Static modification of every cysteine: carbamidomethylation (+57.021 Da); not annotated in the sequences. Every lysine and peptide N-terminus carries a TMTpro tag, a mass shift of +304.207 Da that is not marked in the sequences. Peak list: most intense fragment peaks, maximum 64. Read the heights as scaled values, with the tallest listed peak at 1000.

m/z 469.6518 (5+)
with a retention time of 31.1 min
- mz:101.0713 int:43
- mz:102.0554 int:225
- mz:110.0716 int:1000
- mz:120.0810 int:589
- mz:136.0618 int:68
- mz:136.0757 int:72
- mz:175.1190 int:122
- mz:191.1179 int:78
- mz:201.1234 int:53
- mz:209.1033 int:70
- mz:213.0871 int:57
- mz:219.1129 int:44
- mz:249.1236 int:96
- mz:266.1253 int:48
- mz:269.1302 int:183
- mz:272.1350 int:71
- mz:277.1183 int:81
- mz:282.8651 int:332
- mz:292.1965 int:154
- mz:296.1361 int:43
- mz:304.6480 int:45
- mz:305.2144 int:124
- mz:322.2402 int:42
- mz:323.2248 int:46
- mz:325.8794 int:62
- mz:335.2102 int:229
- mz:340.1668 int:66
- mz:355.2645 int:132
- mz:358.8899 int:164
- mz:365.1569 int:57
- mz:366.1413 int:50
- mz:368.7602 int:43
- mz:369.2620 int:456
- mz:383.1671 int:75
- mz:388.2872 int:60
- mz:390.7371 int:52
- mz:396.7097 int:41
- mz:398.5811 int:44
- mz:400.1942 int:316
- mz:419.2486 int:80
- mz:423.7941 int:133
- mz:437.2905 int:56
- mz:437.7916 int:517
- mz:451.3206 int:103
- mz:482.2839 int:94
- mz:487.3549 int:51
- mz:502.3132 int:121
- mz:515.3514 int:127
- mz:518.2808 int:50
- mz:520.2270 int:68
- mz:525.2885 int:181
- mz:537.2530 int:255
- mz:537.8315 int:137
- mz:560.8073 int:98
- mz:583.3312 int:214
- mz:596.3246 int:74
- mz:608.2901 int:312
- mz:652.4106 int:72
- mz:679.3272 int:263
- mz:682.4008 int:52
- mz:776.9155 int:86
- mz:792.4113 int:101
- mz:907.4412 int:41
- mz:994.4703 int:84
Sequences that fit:
1. KHEAFESDLAAHQD(-18.01)R	90%
PTMs: dehydration on D14
Calculated mass: 2343.2217 Da
Explained intensity: 72%
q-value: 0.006
Precursor neutral mass: 2343.223 Da
Order not shown by the fragments: F5-E6
Fragment annotation:
* 101.0713 = imm(Q)
* 102.0554 = imm(E)
* 110.0716 = imm(H)
* 120.0810 = imm(F)
* 175.1190 = y1
* 191.1179 = AF-CO internal
* 209.1033 = AH internal
* 219.1129 = AF internal
* 249.1236 = FE-CO internal
* 266.1253 = HQ internal
* 269.1302 = y4 2+
* 272.1350 = y2
* 277.1183 = FE internal
* 292.1965 = b2 3+
* 296.1361 = y5-NH3 2+
* 304.6480 = y5 2+
* 305.2144 = cleaved tag
* 335.2102 = b3 3+
* 340.1668 = y6 2+
* 358.8899 = b4 3+
* 369.2620 = b1 2+
* 383.1671 = y3-NH3
* 396.7097 = y7 2+
* 400.1942 = y3
* 437.7916 = b2 2+
* 502.3132 = b3 2+
* 518.2808 = b8 3+
* 520.2270 = y4-NH3
* 537.2530 = y4
* 537.8315 = b4 2+
* 608.2901 = y5
* 679.3272 = y6
* 776.9155 = b8 2+
* 792.4113 = y7
* 907.4412 = y8
* 994.4703 = y9

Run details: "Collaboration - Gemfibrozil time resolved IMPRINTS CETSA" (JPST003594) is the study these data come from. The biological material was derived from Homo sapiens. Sample conditions: strain: PC3; fraction: 8. Protease used: trypsin. These are HCD spectra acquired on Q Exactive.